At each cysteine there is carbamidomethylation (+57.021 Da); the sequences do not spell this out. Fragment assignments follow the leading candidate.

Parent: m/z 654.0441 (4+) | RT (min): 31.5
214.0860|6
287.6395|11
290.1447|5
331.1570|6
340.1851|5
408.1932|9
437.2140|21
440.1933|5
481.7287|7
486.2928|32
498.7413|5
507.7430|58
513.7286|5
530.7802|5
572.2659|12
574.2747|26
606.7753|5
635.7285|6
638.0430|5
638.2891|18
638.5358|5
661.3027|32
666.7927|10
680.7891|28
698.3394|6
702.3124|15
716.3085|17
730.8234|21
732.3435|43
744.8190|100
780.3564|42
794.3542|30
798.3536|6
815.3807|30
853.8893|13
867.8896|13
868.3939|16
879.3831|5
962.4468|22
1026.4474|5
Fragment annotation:
y2 +DR: 290.1447
y3 +F: 437.2140
y4 +H: 574.2747
y4 2+: 287.6395
y5 +S: 661.3027
y5 2+: 331.1570
y6 +A: 732.3435
y7 +M[+15.9949]: 879.3831
y7 2+: 440.1933
y8 +F: 1026.4474
y8 2+: 513.7286
b8 2+: 507.7430
b9 2+ +E: 572.2659
b11 2+ +CG: 680.7891
b12 2+ +A: 716.3085
b13 2+ +G: 744.8190
b14 2+ +V: 794.3542
b15 2+ +F: 867.8896
y7-CH4SO: 815.3807
y7-CH4SO 2+: 408.1932
y8-CH4SO: 962.4468
y8-CH4SO 2+: 481.7287
b5-NH3: 698.3394
b8-H2O 2+: 498.7413
parent-CH4SO 4+: 638.0430
b15 2+ isotope: 868.3939
Proposed peptide: LRRECPSDECGAGVFM[+15.9949]ASHFDR
Chance of being right: 0.99
PTMs: oxidation on M16; Elemental formula: C107H165N35O36S3; Monoisotopic mass: 2612.1319 Da; Precursor mass error: +5.9 ppm; Bond coverage: 12 of 21; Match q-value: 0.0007; Measured neutral mass: 2612.147 Da

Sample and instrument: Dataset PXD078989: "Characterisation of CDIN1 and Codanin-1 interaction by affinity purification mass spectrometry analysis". Sample organism: Homo sapiens. FLAG-M2 magnetic bead immunoprecipitation; on-bead urea denaturation, TCEP reduction, chloroacetamide alkylation, LysC/trypsin digestion, C18 stage tip cleanup (SP3 for detergent-containing samples); LC-MS/MS on Q Exactive. Digestion was done with trypsin. Mass spectrometer Q Exactive, fragmentation HCD.